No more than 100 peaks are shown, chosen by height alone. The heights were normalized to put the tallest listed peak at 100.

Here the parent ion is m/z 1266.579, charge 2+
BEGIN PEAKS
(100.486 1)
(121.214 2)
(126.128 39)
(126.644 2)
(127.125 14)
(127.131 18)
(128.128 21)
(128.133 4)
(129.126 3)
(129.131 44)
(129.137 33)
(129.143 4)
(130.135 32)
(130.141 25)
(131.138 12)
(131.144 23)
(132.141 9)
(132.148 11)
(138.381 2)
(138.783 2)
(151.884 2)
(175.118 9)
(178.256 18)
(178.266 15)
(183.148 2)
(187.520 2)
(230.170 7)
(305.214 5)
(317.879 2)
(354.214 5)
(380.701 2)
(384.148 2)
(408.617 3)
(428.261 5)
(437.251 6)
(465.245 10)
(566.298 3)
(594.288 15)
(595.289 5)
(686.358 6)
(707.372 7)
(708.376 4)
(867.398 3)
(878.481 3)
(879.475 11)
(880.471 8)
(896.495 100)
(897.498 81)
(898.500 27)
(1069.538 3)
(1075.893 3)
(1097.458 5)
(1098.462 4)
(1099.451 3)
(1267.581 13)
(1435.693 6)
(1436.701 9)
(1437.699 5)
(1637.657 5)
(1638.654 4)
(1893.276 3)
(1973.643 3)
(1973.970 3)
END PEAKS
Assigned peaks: 126.128 is reporter ion | 127.125 is reporter ion | 127.131 is reporter ion | 128.128 is reporter ion | 128.133 is reporter ion | 129.126 is reporter ion | 129.131 is reporter ion | 129.137 is reporter ion | 129.143 is reporter ion | 130.135 is reporter ion | 130.141 is reporter ion | 131.138 is reporter ion | 131.144 is reporter ion | 132.141 is reporter ion | 132.148 is reporter ion | 175.118 is y1 | 305.214 is intact tag | 354.214 is y3-NH3 | 428.261 is y4 | 437.251 is a1 | 465.245 is b1 | 566.298 is a2 | 594.288 is b2 | 595.289 is b2 isotope | 686.358 is y7 | 707.372 is b3 | 708.376 is b3 isotope | 867.398 is b4 | 878.481 is y9-H2O | 879.475 is y9-NH3 | 880.471 is y9-NH3 isotope | 896.495 is y9 | 897.498 is y9 isotope | 898.500 is y9 2nd isotope | 1097.458 is b6 | 1098.462 is b6 isotope | 1435.693 is y14 | 1436.701 is y14 isotope | 1437.699 is y14 2nd isotope
Rank 1: [TMTpro]-C[Carbamidomethyl]ELC[Carbamidomethyl]DDGYFGDPLGSNGPVR
ID confidence: 0.90
PTMs: a TMTpro tag on the N-terminus, carbamidomethylation on C1 and carbamidomethylation on C4
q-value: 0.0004
Organism: Mus musculus
Neutral mass: 2531.143 Da
Residues the ladder does not order: G7-D11, P12-L13, G14-N16, G17-V19

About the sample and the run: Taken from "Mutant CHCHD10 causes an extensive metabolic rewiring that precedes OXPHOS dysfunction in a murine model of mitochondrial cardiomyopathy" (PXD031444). The biological material was derived from Mus musculus. The sample: material: heart. Enzyme: trypsin. MS instrument: Orbitrap Fusion Lumos | fragmentation: HCD.